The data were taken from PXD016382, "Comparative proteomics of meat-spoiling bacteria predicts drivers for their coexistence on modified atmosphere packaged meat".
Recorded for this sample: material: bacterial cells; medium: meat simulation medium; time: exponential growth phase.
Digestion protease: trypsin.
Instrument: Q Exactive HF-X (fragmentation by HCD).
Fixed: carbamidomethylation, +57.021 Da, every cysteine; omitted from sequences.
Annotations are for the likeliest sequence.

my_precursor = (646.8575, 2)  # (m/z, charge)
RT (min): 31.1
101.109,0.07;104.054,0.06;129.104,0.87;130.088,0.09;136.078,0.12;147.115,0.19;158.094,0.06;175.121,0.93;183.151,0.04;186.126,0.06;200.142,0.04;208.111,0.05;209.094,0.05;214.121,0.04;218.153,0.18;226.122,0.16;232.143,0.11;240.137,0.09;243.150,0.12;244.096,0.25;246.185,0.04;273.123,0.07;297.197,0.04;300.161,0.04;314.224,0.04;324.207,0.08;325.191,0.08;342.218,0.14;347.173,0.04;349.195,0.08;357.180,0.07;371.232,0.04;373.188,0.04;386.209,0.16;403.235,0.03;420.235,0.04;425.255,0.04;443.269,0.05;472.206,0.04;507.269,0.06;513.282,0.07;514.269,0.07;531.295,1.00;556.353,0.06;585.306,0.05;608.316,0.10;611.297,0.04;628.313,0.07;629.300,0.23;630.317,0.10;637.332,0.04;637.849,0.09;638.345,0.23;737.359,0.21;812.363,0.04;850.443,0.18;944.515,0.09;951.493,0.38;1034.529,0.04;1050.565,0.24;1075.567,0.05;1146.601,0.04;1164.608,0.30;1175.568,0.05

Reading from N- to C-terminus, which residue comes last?
Lysine, i.e. K.

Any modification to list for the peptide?
Nope.

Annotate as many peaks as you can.
147.115: y1+ +K | 218.153: y2+ +A | 349.195: y3+ +M | 420.235: y4+ +A | 507.269: y5+ +S | 608.316: y6+ +T | 737.359: y7+ +E | 850.443: y8+ +I | 951.493: y9+ +T | 1050.565: y10+ +V | 1164.608: y11+ +N | 243.150: b2+ +KN | 342.218: b3+ +V | 443.269: b4+ +T | 556.353: b5+ +I | 944.515: b9+ | 1075.567: b10+ +M | 1146.601: b11+ +A | 129.104: y1-H2O+ | 130.088: y1-NH3+ | 200.142: y2-H2O+ | 226.122: b2-NH3+ | 324.207: b3-H2O+ | 325.191: b3-NH3+ | 425.255: b4-H2O+ | 101.109: a1+ | 314.224: a3+ | 637.849: precursor-H2O++ | 638.345: precursor-NH3++ | 104.054: M immonium

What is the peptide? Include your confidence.
KNVTIETSAMAK 99%

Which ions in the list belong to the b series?
b2, b3, b4, b5, b9, b10 and b11.